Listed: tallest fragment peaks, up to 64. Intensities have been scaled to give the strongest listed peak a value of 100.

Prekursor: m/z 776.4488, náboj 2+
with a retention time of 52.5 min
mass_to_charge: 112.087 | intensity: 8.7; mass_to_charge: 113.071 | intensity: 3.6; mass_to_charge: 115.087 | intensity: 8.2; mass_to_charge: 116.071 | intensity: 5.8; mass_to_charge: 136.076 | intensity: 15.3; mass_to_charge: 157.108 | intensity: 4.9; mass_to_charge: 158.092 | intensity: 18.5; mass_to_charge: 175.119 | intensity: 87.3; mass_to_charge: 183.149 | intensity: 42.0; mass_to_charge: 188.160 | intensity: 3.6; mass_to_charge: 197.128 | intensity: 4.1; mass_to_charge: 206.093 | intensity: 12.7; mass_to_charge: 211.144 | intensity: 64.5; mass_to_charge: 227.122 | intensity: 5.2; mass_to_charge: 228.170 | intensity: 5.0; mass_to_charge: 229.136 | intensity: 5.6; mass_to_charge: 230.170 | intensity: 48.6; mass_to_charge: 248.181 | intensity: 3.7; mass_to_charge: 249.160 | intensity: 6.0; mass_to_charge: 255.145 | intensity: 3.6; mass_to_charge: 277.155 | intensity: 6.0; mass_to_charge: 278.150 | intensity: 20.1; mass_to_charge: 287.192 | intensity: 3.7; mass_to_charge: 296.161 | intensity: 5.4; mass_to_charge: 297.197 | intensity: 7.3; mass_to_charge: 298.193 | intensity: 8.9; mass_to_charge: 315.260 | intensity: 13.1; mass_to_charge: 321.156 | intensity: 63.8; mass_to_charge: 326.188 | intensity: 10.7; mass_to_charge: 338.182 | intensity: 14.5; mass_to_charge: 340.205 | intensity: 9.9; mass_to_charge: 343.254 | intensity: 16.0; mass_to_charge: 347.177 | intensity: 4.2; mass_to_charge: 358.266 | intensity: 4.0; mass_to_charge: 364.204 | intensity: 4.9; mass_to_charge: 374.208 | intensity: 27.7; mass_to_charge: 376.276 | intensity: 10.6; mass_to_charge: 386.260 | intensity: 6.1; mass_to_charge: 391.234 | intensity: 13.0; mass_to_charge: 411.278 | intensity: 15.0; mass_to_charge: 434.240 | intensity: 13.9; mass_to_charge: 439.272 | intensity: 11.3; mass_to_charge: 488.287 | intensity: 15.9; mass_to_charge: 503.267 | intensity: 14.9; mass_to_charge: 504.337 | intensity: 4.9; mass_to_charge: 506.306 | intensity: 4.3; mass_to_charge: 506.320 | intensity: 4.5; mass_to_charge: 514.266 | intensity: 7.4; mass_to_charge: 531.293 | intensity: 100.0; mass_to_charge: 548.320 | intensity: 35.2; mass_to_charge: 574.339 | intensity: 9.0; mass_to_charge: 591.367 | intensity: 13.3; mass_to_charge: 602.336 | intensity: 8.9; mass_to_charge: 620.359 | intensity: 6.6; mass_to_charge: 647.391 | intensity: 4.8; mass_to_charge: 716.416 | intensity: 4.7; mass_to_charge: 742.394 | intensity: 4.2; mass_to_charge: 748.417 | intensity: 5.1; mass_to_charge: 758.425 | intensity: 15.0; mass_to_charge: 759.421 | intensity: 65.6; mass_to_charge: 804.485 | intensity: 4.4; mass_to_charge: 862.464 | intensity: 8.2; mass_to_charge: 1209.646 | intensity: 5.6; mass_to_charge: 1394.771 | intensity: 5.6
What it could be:
1. [+229.1629]-IYNQNVSQK[+229.1629] (high)
Modified residues: a TMT 6/10/11-plex tag on the N-terminus and a TMT 6/10/11-plex tag on K9 | Molecular formula: C63[13C]8H116N16[15N]2O20 | Monoisotopic mass: 1550.8822 Da | Backbone bonds with an ion: 8 of 8 | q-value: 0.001 | Protein: Proton-transporting V-type ATPase complex assembly regulator TMEM9 (TMEM9, Q9P0T7) | Location: 43-51 | Precursor neutral mass: 1550.883 Da | Specificity: one end was not made by the enzyme | Order not fixed by the main ion series: none
Identified fragments:
mass_to_charge: 112.087 | intensity: 8.7 | id: ?; mass_to_charge: 113.071 | intensity: 3.6 | id: ?; mass_to_charge: 115.087 | intensity: 8.2 | id: ?; mass_to_charge: 116.071 | intensity: 5.8 | id: ?; mass_to_charge: 136.076 | intensity: 15.3 | id: Imm-Y; mass_to_charge: 157.108 | intensity: 4.9 | id: ?; mass_to_charge: 158.092 | intensity: 18.5 | id: ?; mass_to_charge: 175.119 | intensity: 87.3 | id: ?; mass_to_charge: 183.149 | intensity: 42.0 | id: ?; mass_to_charge: 188.160 | intensity: 3.6 | id: ?; mass_to_charge: 197.128 | intensity: 4.1 | id: ?; mass_to_charge: 206.093 | intensity: 12.7 | id: ?; mass_to_charge: 211.144 | intensity: 64.5 | id: ?; mass_to_charge: 227.122 | intensity: 5.2 | id: ?; mass_to_charge: 228.170 | intensity: 5.0 | id: ?; mass_to_charge: 229.136 | intensity: 5.6 | id: ?; mass_to_charge: 230.170 | intensity: 48.6 | id: whole tag; mass_to_charge: 248.181 | intensity: 3.7 | id: ?; mass_to_charge: 249.160 | intensity: 6.0 | id: ?; mass_to_charge: 255.145 | intensity: 3.6 | id: ?; mass_to_charge: 277.155 | intensity: 6.0 | id: ?; mass_to_charge: 278.150 | intensity: 20.1 | id: ?; mass_to_charge: 287.192 | intensity: 3.7 | id: ?; mass_to_charge: 296.161 | intensity: 5.4 | id: ?; mass_to_charge: 297.197 | intensity: 7.3 | id: ?; mass_to_charge: 298.193 | intensity: 8.9 | id: ?; mass_to_charge: 315.260 | intensity: 13.1 | id: a1; mass_to_charge: 321.156 | intensity: 63.8 | id: ?; mass_to_charge: 326.188 | intensity: 10.7 | id: ?; mass_to_charge: 338.182 | intensity: 14.5 | id: ?; mass_to_charge: 340.205 | intensity: 9.9 | id: ?; mass_to_charge: 343.254 | intensity: 16.0 | id: b1; mass_to_charge: 347.177 | intensity: 4.2 | id: ?; mass_to_charge: 358.266 | intensity: 4.0 | id: y1-H2O; mass_to_charge: 364.204 | intensity: 4.9 | id: ?; mass_to_charge: 374.208 | intensity: 27.7 | id: ?; mass_to_charge: 376.276 | intensity: 10.6 | id: y1; mass_to_charge: 386.260 | intensity: 6.1 | id: ?; mass_to_charge: 391.234 | intensity: 13.0 | id: ?; mass_to_charge: 411.278 | intensity: 15.0 | id: ?; mass_to_charge: 434.240 | intensity: 13.9 | id: ?; mass_to_charge: 439.272 | intensity: 11.3 | id: ?; mass_to_charge: 488.287 | intensity: 15.9 | id: ?; mass_to_charge: 503.267 | intensity: 14.9 | id: ?; mass_to_charge: 504.337 | intensity: 4.9 | id: y2; mass_to_charge: 506.306 | intensity: 4.3 | id: ?; mass_to_charge: 506.320 | intensity: 4.5 | id: b2; mass_to_charge: 514.266 | intensity: 7.4 | id: ?; mass_to_charge: 531.293 | intensity: 100.0 | id: ?; mass_to_charge: 548.320 | intensity: 35.2 | id: ?; mass_to_charge: 574.339 | intensity: 9.0 | id: y3-NH3; mass_to_charge: 591.367 | intensity: 13.3 | id: y3; mass_to_charge: 602.336 | intensity: 8.9 | id: ?; mass_to_charge: 620.359 | intensity: 6.6 | id: b3; mass_to_charge: 647.391 | intensity: 4.8 | id: ?; mass_to_charge: 716.416 | intensity: 4.7 | id: ?; mass_to_charge: 742.394 | intensity: 4.2 | id: ?; mass_to_charge: 748.417 | intensity: 5.1 | id: b4; mass_to_charge: 758.425 | intensity: 15.0 | id: ?; mass_to_charge: 759.421 | intensity: 65.6 | id: ?; mass_to_charge: 804.485 | intensity: 4.4 | id: y5; mass_to_charge: 862.464 | intensity: 8.2 | id: b5; mass_to_charge: 1209.646 | intensity: 5.6 | id: y8; mass_to_charge: 1394.771 | intensity: 5.6 | id: ?

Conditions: The sample was obtained from Homo sapiens. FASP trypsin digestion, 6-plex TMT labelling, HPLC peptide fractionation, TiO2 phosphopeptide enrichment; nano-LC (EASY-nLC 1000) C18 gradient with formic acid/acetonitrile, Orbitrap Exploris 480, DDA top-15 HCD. Digestion was done with trypsin. Ions fragmented via HCD.